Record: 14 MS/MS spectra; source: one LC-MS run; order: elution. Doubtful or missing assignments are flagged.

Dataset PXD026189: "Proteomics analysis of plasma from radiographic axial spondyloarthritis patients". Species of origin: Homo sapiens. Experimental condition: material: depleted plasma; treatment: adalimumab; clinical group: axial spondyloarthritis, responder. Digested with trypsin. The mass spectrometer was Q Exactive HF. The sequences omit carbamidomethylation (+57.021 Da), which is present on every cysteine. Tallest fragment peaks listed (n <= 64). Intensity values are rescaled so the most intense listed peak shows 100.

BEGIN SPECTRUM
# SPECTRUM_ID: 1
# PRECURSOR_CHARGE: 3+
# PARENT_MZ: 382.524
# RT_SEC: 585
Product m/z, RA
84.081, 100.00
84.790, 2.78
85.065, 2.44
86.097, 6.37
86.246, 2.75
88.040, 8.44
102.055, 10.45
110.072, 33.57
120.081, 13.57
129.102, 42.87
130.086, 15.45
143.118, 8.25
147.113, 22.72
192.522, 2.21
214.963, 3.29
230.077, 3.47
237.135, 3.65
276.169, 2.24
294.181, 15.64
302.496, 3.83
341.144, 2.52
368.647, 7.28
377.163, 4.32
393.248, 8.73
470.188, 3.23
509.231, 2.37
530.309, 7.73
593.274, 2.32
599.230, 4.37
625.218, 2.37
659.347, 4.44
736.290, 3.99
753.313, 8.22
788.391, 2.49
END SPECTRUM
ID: KDNEQ(deam)HVFK
Match confidence: firm, 99%
Runners-up: none close
Formula: C50H76N14O17 | Source protein: Complement factor B (CFB, P00751) | Location: 446-454 | Taxon: Homo sapiens | Precursor neutral mass: 1144.550 Da
Peak identities: 147.113 is y1, 294.181 is y2, 393.248 is y3, 530.309 is y4, 659.347 is y5, 788.391 is y6, 509.231 is y8++, 753.313 is b6, 377.163 is b6++, 129.102 is y1-H2O, 130.086 is y1-NH3, 276.169 is y2-H2O, 341.144 is b3-NH3, 470.188 is b4-NH3, 599.230 is b5-NH3, 736.290 is b6-NH3, 368.647 is b6-NH3++, 230.077 is int DN, 237.135 is int HV, 84.081 is Imm-K-NH3, 88.040 is Imm-D, 102.055 is Imm-E, 110.072 is Imm-H, 120.081 is Imm-F

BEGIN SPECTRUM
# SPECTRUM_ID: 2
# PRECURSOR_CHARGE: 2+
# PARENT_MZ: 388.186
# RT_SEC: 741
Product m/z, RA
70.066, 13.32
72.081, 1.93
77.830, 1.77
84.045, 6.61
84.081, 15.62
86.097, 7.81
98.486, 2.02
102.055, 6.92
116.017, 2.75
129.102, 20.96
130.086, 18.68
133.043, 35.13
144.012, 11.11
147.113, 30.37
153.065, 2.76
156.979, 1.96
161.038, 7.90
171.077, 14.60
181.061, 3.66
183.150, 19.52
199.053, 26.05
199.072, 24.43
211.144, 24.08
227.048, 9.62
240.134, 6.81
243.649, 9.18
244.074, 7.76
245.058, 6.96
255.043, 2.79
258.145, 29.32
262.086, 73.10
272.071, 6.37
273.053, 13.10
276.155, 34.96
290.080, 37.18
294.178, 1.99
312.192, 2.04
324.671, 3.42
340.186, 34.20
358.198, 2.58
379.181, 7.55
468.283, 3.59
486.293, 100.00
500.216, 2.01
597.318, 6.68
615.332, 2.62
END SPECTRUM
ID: none found
Precursor neutral mass: 774.357 Da

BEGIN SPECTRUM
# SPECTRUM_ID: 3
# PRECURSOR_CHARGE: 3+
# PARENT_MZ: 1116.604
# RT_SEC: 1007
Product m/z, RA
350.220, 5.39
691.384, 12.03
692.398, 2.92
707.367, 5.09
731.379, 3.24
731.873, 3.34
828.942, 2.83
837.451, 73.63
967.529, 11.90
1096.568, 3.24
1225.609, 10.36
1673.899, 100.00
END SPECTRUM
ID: PRPAGATQQPAVPAPPAGELIQPSVSELSRAVR
Match confidence: speculative, 35%
Runners-up: none close
Precursor neutral mass: 3346.790 Da
Peak identities: no ion series assigned

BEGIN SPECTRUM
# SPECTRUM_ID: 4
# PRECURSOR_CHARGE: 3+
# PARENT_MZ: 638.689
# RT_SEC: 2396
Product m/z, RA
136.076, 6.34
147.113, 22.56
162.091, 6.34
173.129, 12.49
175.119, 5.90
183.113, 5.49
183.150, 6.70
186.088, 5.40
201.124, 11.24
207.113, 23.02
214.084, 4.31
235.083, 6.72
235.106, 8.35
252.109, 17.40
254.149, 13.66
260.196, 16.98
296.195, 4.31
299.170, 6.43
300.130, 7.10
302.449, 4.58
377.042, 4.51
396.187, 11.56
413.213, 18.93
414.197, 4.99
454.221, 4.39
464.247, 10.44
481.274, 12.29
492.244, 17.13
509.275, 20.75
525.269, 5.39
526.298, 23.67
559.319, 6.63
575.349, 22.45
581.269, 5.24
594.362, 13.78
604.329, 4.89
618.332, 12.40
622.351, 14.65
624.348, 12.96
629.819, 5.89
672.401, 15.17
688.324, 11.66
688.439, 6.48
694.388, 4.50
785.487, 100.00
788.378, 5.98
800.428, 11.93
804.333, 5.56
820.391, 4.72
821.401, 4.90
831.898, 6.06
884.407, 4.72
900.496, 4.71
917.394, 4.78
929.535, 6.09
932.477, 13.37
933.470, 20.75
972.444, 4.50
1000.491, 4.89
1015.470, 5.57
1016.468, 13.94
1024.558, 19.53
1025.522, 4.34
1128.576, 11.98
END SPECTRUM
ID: NALNLR(cit)NRQ(deam)VICVTLK
Match confidence: tentative, 45%
Runners-up: NALNLRN(deam)RQ(deam)VICVTLK [speculative, 15%]; NALNLR(cit)N(deam)RQVICVTLK [speculative, 10%]; NALN(deam)LRNRQ(deam)VICVTLK [speculative, 10%]
Precursor neutral mass: 1913.045 Da
Peak identities for the leading candidate: 147.113 is y1, 260.196 is y2, 481.274 is y8++, 559.319 is y9++, 900.496 is y15++, 186.088 is b2, 299.170 is b3, 413.213 is b4, 526.298 is b5, 396.187 is b4-NH3, 509.275 is b5-NH3

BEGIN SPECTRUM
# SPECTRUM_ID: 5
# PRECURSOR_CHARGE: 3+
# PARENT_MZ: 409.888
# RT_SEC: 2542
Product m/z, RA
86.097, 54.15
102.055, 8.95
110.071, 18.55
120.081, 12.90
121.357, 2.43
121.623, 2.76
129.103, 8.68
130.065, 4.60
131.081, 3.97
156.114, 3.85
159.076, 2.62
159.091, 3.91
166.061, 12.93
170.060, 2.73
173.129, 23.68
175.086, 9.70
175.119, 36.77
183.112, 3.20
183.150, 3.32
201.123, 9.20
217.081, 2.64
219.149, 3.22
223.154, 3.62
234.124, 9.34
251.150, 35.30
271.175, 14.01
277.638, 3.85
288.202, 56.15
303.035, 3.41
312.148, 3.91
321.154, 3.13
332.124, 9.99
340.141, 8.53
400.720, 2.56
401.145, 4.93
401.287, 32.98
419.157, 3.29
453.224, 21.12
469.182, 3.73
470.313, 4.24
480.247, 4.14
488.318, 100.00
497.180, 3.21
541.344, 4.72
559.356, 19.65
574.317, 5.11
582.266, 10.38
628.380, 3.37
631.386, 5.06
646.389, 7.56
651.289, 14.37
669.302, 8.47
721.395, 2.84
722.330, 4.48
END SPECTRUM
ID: IHW(ox)ESASLLR
Match confidence: fair, 75%
Runners-up: none close
Precursor neutral mass: 1226.642 Da
Peak identities: 175.119 is y1, 288.202 is y2, 401.287 is y3, 488.318 is y4, 559.356 is y5, 646.389 is y6, 251.150 is b2, 453.224 is b3, 582.266 is b4, 669.302 is b5, 271.175 is y2-NH3, 470.313 is y4-H2O, 541.344 is y5-H2O, 628.380 is y6-H2O, 480.247 is y8-H2O++, 651.289 is b5-H2O, 722.330 is b6-H2O, 223.154 is a2, 131.081 is int SA-CO, 159.076 is int SA, 173.129 is int SL-CO, 183.112 is int SL-H2O, 201.123 is int SL, 217.081 is int ES, 332.124 is int W(ox)E, 340.141 is int HW(ox), 401.145 is int W(ox)ES-H2O, 419.157 is int W(ox)ES, 469.182 is int HW(ox)E, 86.097 is Imm-L/I, 102.055 is Imm-E, 110.071 is Imm-H, 159.091 is Imm-W

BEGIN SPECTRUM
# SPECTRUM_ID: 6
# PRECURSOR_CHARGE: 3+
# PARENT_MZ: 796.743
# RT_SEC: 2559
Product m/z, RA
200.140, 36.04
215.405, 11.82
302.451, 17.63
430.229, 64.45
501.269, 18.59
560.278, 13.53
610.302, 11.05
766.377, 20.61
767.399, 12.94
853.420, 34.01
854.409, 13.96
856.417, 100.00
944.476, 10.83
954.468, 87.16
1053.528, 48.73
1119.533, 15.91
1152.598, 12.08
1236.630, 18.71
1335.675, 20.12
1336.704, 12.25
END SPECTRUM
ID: N(deam)ILDRQDPPSVVVTSHQAPGEK
Match confidence: tentative, 55%
Runners-up: NILDRQ(deam)DPPSVVVTSHQAPGEK [speculative, 30%]
Source protein: Zinc-alpha-2-glycoprotein (AZGP1, P25311) | Location: 199-220 | Taxon: Homo sapiens | Precursor neutral mass: 2387.207 Da
Peak identities for the leading candidate: 430.229 is y4, 501.269 is y5, 766.377 is y7, 853.420 is y8, 954.468 is y9, 1053.528 is y10, 1152.598 is y11, 856.417 is b7, 1236.630 is b11, 1335.675 is b12, 944.476 is b17++, 1119.533 is b10-H2O, 560.278 is b10-H2O++, 610.302 is b11-NH3++

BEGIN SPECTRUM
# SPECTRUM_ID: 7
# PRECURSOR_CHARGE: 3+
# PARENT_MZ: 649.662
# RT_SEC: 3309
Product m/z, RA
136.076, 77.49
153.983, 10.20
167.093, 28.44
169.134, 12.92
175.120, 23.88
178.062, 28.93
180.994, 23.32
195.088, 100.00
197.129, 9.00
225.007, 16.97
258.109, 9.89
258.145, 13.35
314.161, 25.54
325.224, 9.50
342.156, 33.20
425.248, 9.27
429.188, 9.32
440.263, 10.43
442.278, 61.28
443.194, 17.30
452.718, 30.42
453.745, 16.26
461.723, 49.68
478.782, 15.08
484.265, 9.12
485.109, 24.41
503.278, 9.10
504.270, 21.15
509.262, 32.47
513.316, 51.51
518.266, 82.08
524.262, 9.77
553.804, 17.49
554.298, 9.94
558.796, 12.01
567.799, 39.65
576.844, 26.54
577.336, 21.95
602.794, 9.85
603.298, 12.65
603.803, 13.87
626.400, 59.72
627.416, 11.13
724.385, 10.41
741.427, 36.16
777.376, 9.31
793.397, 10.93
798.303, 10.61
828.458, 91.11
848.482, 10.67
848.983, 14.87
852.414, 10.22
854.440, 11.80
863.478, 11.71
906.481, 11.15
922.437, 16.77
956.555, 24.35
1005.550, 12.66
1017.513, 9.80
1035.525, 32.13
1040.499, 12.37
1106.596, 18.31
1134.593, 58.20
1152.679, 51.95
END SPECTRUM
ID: no peptide assigned
Precursor neutral mass: 1945.964 Da

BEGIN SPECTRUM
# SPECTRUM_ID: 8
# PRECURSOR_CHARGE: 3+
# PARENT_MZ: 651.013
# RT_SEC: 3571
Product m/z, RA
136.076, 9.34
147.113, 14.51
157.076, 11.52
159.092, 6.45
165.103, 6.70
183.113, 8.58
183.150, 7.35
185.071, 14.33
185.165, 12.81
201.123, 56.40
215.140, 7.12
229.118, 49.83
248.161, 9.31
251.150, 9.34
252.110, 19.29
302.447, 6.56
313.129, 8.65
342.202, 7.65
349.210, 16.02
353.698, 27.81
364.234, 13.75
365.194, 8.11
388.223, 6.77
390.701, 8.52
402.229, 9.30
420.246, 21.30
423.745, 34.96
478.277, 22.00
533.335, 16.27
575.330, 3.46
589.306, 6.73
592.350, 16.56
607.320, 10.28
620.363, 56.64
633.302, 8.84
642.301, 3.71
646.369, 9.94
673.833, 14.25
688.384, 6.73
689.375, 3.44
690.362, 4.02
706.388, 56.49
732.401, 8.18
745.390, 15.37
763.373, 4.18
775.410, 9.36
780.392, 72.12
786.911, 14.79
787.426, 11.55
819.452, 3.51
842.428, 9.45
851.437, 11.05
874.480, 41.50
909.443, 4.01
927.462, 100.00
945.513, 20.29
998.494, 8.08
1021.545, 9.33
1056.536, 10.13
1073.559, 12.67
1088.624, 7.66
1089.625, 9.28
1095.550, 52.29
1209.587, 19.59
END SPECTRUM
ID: VTISVDTSRNQFSLNLR with an M+1 precursor
Match confidence: speculative, 15%
Runners-up: VTISVDTSRN(deam)QFSLNLR [speculative, 10%]; VTISVDTSRNQFSLN(deam)LR [speculative, 5%]; VTISVDTSRNQ(deam)FSLNLR [speculative, 5%]
Precursor neutral mass: 1950.017 Da (M+1 peak)
Peak identities for the leading candidate: 775.410 is y13++, 201.123 is b2, 1073.559 is b10, 732.401 is y6-NH3, 183.113 is b2-H2O, 1056.536 is b10-NH3

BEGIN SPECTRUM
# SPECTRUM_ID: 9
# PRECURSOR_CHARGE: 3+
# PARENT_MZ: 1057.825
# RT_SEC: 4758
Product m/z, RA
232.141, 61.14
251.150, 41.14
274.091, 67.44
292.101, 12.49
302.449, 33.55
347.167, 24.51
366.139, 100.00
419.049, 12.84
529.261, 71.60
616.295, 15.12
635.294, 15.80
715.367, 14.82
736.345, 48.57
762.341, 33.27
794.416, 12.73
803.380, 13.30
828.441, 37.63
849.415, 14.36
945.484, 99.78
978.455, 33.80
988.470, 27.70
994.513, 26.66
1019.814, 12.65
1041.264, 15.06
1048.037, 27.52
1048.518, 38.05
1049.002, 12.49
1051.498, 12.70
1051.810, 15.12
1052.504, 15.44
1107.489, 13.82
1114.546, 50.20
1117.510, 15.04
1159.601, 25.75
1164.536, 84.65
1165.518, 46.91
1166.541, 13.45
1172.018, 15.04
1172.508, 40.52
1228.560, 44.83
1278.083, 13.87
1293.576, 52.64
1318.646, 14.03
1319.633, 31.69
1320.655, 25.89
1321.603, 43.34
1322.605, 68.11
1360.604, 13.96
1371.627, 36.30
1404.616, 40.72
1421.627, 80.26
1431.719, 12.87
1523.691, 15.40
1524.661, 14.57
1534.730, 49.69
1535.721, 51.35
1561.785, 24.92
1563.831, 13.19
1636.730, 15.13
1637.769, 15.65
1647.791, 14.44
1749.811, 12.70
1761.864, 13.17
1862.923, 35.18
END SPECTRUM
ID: DGEKVSVLCQ(deam)ENYLIQEGEEITCKDGR with an M+1 precursor
Match confidence: good, 90%
Runners-up: none close
Formula: C131H212N36O51S2 | Source protein: Complement factor H (CFH, P08603) | Location: 831-857 | Taxon: Homo sapiens | Precursor neutral mass: 3170.453 Da (M+1 peak)
Peak identities: 232.141 is y2, 347.167 is y3, 635.294 is y5, 736.345 is y6, 849.415 is y7, 978.455 is y8, 1107.489 is y9, 1164.536 is y10, 1293.576 is y11, 1421.627 is y12, 1534.730 is y13, 1647.791 is y14, 1172.018 is y19++, 1228.560 is y20++, 1278.083 is y21++, 1321.603 is y22++, 529.261 is b5, 616.295 is b6, 715.367 is b7, 828.441 is b8, 988.470 is b9, 1117.510 is b10, 1360.604 is b12, 1523.691 is b13, 762.341 is b13++, 1636.730 is b14, 1749.811 is b15, 1404.616 is y12-NH3, 1051.498 is prec-H2O+++, 1051.810 is prec-NH3+++, 1535.721 is y13 M+1

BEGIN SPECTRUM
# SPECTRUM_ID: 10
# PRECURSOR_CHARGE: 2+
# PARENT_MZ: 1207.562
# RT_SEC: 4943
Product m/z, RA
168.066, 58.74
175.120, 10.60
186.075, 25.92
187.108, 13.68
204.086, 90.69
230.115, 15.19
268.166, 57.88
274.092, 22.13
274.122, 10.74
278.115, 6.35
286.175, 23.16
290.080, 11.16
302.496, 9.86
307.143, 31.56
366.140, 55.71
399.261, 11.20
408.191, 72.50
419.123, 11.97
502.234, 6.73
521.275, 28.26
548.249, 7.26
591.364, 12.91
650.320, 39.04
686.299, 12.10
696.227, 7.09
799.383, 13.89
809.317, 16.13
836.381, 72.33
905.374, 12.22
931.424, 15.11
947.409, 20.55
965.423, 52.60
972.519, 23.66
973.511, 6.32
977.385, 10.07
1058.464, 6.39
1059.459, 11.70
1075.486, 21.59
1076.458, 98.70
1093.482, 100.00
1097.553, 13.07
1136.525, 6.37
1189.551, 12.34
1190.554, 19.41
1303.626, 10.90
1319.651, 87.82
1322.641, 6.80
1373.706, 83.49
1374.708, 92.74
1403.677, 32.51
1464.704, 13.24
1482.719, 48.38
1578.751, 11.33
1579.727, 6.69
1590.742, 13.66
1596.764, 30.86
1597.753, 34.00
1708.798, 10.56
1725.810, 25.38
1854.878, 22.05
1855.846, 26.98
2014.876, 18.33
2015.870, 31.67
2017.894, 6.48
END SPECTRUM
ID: VSVLCQ(deam)ENYLIQEGEEITCK with an M+1 precursor
Match confidence: fair, 65%
Runners-up: VSVLCQ(deam)EN(deam)YLIQEGEEITCK [speculative, 15%]; VSVLCQEN(deam)YLIQEGEEITCK with an M+1 precursor [speculative, 5%]
Source protein: Complement factor H (CFH, P08603) | Location: 835-854 | Taxon: Homo sapiens | Precursor neutral mass: 2413.109 Da (M+1 peak)
Peak identities for the leading candidate: 307.143 is y2, 408.191 is y3, 521.275 is y4, 650.320 is y5, 836.381 is y7, 965.423 is y8, 1093.482 is y9, 1319.651 is y11, 1482.719 is y12, 1596.764 is y13, 1725.810 is y14, 2014.876 is y16, 187.108 is b2, 286.175 is b3, 399.261 is b4, 931.424 is b8, 947.409 is y8-H2O, 1075.486 is y9-H2O, 1464.704 is y12-H2O, 1578.751 is y13-H2O, 1579.727 is y13-NH3, 1708.798 is y14-NH3, 268.166 is b3-H2O, 1076.458 is b9-H2O, 1189.551 is b10-H2O, 1190.554 is b10-NH3, 1303.626 is b11-NH3, 274.122 is int LC, 278.115 is int NY, 290.080 is int CQ(deam), 419.123 is int CQ(deam)E, 502.234 is int VLCQ(deam), 2015.870 is y16 M+1

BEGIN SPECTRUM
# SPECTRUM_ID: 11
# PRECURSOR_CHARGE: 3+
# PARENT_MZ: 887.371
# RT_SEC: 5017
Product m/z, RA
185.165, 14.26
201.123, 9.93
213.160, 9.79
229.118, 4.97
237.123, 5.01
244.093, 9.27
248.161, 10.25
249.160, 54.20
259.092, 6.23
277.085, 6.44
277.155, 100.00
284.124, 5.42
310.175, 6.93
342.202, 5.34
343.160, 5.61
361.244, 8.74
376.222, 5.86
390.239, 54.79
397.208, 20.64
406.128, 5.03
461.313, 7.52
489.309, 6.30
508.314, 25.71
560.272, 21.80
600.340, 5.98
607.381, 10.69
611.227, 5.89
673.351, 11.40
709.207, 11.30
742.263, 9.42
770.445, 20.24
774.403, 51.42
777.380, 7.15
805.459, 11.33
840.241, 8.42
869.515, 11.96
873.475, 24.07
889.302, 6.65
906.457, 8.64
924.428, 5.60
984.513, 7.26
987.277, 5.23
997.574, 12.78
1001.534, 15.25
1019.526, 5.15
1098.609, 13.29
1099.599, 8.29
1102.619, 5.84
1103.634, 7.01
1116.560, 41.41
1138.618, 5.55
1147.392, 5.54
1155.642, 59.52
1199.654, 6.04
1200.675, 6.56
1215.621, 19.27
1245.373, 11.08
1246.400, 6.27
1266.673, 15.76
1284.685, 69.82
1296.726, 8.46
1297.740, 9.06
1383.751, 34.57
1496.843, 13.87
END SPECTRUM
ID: SLPGES(ph)EEM(ox)MEEVDQVTLYSYK
Match confidence: speculative, 35%
Runners-up: SLPGES(ph)EEMM(ox)EEVDQVTLYSYK [speculative, 35%]; SLP(ox)GES(ph)EEMMEEVDQVTLYSYK [speculative, 10%]; S(ph)LPGESEEM(ox)MEEVDQVTLYSYK [speculative, 5%]
Source protein: Inter-alpha-trypsin inhibitor heavy chain H2 (ITIH2, P19823) | Location: 55-76 | Taxon: Homo sapiens | Precursor neutral mass: 2659.091 Da
Peak identities for the leading candidate: 310.175 is y2, 397.208 is y3, 560.272 is y4, 673.351 is y5, 774.403 is y6, 873.475 is y7, 1001.534 is y8, 1116.560 is y9, 1215.621 is y10, 201.123 is b2, 984.513 is y8-NH3, 284.124 is int PGE, 343.160 is int VDQ, 406.128 is int EEM(ox), 709.207 is int PGES(ph)EE

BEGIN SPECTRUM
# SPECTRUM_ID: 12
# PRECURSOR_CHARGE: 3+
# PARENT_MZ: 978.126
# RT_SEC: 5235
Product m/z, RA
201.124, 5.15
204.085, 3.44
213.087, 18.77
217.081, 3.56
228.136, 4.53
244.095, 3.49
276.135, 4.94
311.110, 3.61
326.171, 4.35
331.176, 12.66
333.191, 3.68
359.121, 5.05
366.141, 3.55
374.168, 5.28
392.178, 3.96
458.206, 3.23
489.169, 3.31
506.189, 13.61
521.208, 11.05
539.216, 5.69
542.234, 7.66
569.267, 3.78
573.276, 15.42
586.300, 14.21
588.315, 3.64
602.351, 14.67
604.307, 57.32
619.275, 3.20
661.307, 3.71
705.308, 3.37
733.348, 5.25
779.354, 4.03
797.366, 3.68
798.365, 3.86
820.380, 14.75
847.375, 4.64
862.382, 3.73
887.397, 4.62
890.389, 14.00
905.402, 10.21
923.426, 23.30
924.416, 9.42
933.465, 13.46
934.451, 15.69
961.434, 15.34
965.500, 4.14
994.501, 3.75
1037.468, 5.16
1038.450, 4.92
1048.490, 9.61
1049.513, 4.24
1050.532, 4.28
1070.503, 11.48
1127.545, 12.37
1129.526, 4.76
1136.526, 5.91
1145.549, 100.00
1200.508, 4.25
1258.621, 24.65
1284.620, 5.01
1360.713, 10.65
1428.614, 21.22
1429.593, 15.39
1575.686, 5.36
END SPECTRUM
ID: EVYM(ox)PSSIFQDDFVIPDISEP(ox)GTWK
Match confidence: fair, 65%
Runners-up: EVYM(ox)PSSIFQDDFVIPDISEPGTW(ox)K [speculative, 10%]
Precursor neutral mass: 2931.356 Da
Peak identities for the leading candidate: 333.191 is y2, 604.307 is y5, 733.348 is y6, 820.380 is y7, 933.465 is y8, 1048.490 is y9, 1145.549 is y10, 573.276 is y10++, 1258.621 is y11, 392.178 is b3, 539.216 is b4, 923.426 is b8, 1070.503 is b9, 1428.614 is b12, 1575.686 is b13, 586.300 is y5-H2O, 1127.545 is y10-H2O, 374.168 is b3-H2O, 521.208 is b4-H2O, 905.402 is b8-H2O, 201.124 is a2, 213.087 is int PD, 217.081 is int SE, 276.135 is int FQ, 326.171 is int IPD, 359.121 is int QDD, 506.189 is int FQDD

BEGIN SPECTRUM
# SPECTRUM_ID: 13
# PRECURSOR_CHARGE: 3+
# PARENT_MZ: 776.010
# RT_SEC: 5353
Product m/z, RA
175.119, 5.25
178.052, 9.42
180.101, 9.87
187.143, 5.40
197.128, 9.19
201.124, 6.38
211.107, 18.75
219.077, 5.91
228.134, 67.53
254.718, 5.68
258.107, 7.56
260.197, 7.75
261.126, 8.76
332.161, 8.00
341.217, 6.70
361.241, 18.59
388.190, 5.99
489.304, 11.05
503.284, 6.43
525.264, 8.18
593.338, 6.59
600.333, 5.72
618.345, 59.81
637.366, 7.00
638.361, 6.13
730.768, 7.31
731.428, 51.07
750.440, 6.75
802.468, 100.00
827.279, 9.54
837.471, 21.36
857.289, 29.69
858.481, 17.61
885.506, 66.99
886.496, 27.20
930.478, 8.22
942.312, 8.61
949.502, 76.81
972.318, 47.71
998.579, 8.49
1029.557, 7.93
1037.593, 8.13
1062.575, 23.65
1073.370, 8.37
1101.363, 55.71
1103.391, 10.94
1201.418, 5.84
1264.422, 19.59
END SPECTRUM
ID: VQLSNDFDEYIM(ox)AIEQTIK + an iron(III) ion in place of three protons (+52.911 Da) (site open)
Match confidence: good, 90%
Runners-up: none close
Source protein: Complement C3 (C3, P01024) | Location: 1552-1570 | Taxon: Homo sapiens | Precursor neutral mass: 2325.008 Da
Peak identities: 260.197 is y2, 361.241 is y3, 489.304 is y4, 618.345 is y5, 731.428 is y6, 802.468 is y7, 949.502 is y8, 1062.575 is y9, 228.134 is b2, 341.217 is b3, 857.289 is b7, 972.318 is b8, 1101.363 is b9, 1264.422 is b10, 600.333 is y5-H2O, 885.506 is y8-CH4SO, 998.579 is y9-CH4SO, 211.107 is b2-NH3, 525.264 is b5-NH3, 1073.370 is a9, 201.124 is int LS, 219.077 is int M(ox)A, 258.107 is int EQ, 261.126 is int IM(ox), 332.161 is int IM(ox)A

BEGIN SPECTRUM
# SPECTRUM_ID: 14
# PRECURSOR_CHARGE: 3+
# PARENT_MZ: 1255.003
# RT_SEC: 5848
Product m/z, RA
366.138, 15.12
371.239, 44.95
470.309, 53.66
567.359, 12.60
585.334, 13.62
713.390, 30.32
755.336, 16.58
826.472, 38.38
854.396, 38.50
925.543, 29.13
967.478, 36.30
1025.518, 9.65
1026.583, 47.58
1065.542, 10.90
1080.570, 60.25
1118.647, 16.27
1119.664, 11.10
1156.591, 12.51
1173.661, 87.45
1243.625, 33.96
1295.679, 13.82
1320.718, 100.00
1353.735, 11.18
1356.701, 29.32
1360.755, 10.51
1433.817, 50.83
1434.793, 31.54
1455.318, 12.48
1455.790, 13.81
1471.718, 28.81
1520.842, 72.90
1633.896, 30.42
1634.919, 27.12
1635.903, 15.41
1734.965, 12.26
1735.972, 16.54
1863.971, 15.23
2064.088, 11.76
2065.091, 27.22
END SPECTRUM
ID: TEVSSNHVLIYLDKVSNQ(deam)TLSLFFTVLQDVPVR
Match confidence: fair, 65%
Runners-up: TEVSSNHVLIYLDKVSN(deam)QTLSLFFTVLQDVPVR [speculative, 30%]
Source protein: Alpha-2-macroglobulin (A2M, P01023) | Location: 1408-1440 | Taxon: Homo sapiens | Precursor neutral mass: 3761.987 Da
Peak identities for the leading candidate: 371.239 is y3, 470.309 is y4, 585.334 is y5, 713.390 is y6, 826.472 is y7, 925.543 is y8, 1026.583 is y9, 1173.661 is y10, 1320.718 is y11, 1433.817 is y12, 1520.842 is y13, 1734.965 is y15, 2065.091 is y18, 1455.318 is y25++, 755.336 is b7, 854.396 is b8, 967.478 is b9, 1080.570 is b10, 1243.625 is b11, 1356.701 is b12, 1471.718 is b13, 1065.542 is b19++, 1295.679 is b23++, 1156.591 is b21-H2O++, 1735.972 is y15 M+1